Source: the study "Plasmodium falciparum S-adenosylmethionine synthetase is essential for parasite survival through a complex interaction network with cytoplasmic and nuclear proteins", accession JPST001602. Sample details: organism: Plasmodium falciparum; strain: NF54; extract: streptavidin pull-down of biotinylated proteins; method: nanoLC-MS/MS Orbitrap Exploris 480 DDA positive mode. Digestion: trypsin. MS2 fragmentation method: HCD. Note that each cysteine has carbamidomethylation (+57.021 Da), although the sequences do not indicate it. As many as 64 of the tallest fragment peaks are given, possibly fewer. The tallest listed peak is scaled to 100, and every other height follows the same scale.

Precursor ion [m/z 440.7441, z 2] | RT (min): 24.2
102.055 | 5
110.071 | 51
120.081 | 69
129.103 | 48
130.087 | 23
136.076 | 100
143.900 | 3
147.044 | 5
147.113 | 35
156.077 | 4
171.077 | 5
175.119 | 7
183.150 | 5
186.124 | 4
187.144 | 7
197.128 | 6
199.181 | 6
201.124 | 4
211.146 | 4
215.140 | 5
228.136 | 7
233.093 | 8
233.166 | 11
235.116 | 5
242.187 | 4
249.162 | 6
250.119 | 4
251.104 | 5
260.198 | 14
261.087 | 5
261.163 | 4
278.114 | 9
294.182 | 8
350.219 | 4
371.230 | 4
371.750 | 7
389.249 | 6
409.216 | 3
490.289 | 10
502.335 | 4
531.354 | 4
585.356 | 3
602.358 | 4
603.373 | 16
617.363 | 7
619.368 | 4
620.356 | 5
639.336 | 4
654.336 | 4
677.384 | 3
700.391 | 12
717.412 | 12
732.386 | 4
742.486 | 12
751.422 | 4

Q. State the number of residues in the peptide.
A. The peptide is 7 residues long.

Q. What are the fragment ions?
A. 102.055 [imm. E] | 129.103 [y1-H2O] | 130.087 [y1-NH3] | 136.076 [imm. Y] | 147.113 [y1] | 242.187 [y2-H2O] | 250.119 [a2] | 260.198 [y2] | 261.087 [b2-NH3] | 278.114 [b2] | 371.230 [y3-H2O] | 490.289 [y4] | 603.373 [y5] | 700.391 [y6-NH3] | 717.412 [y6]

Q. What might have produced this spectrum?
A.
#1 YNLTELK	98%

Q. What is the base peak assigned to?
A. m/z 136.076 = imm. Y; the immonium ion of tyrosine.

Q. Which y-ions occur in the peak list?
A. y1, y2, y4, y5 and y6.

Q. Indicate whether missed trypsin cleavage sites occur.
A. No site was missed.

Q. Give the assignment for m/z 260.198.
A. The peak at m/z 260.198 is assigned to y2, which represents the last 2 residues (LK), charge 1+.